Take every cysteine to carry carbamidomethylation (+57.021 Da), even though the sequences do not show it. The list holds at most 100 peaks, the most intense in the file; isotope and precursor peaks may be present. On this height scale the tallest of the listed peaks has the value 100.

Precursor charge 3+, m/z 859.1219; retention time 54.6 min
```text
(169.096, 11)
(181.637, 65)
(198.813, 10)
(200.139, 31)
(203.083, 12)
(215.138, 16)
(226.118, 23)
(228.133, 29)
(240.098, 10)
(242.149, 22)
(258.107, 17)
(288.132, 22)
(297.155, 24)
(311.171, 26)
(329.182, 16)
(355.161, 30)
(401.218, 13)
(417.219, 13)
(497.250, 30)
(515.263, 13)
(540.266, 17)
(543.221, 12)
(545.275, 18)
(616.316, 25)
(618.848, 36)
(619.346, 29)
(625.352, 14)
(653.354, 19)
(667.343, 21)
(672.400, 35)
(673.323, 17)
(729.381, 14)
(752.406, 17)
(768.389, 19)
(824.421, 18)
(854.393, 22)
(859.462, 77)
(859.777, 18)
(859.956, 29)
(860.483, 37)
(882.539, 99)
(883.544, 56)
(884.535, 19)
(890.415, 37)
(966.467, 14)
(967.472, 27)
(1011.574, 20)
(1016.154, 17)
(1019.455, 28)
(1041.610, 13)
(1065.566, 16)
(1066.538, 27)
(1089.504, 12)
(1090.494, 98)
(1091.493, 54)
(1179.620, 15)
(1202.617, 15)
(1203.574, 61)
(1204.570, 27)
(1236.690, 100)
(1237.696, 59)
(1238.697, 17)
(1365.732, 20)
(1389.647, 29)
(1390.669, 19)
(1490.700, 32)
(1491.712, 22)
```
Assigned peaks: b2 203.083, y2 215.138, QPA internal 297.155, QEP internal 355.161, b5 545.275, y11 2+ 618.848, y11 2+ 13C 619.346, y6 672.400, b6 673.323, y8 882.539, y8 13C 883.544, y9 1011.574, y11 1236.690, y11 13C 1237.696, y11 13C2 1238.697, y12 1365.732
Putative peptide: MALQTQPAQLQEPQEPLSTLRPV (fairly high)
PTMs: none
Theoretical neutral mass: 2574.3476 Da
Precursor mass error: -1.4 ppm
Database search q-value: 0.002
Termini: one end was not made by the enzyme

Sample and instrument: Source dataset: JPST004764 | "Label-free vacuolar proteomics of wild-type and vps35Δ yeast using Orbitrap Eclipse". The material is from Saccharomyces cerevisiae. Sample conditions: strain: BY4741; material: isolated vacuoles; genotype: vps35 deletion; time: stationary phase. Proteolysis was carried out with trypsin. Instrument = Orbitrap Eclipse; fragmentation = HCD.